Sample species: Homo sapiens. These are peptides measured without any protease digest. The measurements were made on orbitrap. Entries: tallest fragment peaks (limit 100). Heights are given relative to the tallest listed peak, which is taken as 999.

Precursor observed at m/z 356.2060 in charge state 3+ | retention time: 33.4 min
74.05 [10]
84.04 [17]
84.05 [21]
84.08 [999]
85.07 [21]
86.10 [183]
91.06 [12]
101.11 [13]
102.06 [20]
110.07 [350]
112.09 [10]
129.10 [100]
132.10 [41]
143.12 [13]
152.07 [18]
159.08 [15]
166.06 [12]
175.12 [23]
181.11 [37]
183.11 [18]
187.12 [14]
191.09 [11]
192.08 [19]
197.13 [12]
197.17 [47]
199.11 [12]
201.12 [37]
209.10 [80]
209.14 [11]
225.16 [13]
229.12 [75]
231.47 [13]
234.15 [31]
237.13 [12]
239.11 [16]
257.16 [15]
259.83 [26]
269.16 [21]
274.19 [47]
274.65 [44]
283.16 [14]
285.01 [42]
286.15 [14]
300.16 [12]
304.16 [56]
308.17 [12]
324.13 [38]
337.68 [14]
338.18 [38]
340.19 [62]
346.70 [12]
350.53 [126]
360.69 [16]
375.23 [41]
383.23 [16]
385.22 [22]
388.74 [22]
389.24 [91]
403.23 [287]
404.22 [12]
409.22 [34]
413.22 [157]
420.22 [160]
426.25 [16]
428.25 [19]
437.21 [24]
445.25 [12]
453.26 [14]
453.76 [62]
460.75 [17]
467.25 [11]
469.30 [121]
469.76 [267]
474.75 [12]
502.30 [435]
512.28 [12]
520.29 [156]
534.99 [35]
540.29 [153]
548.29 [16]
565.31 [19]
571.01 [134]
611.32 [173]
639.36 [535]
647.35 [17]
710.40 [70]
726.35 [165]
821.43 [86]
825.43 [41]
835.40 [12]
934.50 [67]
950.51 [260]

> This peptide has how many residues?
9 amino acid residues.

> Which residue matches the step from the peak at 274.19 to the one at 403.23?
Gap of 129.04 observed, consistent with residue mass 129.04 for glutamate (E).

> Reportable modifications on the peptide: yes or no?
No, none.

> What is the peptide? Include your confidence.
* KLDAHVERV	0.99

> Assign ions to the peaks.
y2 +RV (274.19), y3 +E (403.23), y4 +V (502.30), y5 +H (639.36), y6 +A (710.40), y7²⁺ +D (413.22), y8²⁺ +L (469.76), b4 (428.25), b5 +H (565.31), b5²⁺ (283.16), y2-NH3 (257.16), y3-H2O (385.22), y6-H2O²⁺ (346.70), y8-H2O²⁺ (460.75), b2-NH3 (225.16), b3-NH3 (340.19), b5-NH3 (548.29), b5-NH3²⁺ (274.65), b6-NH3 (647.35), a1 (101.11), precursor-NH3³⁺ (350.53), int(AH-CO) (181.11), int(LD-CO) (201.12), int(AH) (209.10), int(HV-CO) (209.14), int(LD) (229.12), int(HV) (237.13), int(ER) (286.15), int(LDA) (300.16), int(AHV) (308.17), int(DAH) (324.13), int(LDAH) (437.21), immonium E-H2O (84.05), immonium K-NH3 (84.08), immonium L/I (86.10), immonium E (102.06), immonium H (110.07), immonium R-NH3 (112.09)

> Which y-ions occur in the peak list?
y2, y3, y4, y5, y6, y7 and y8.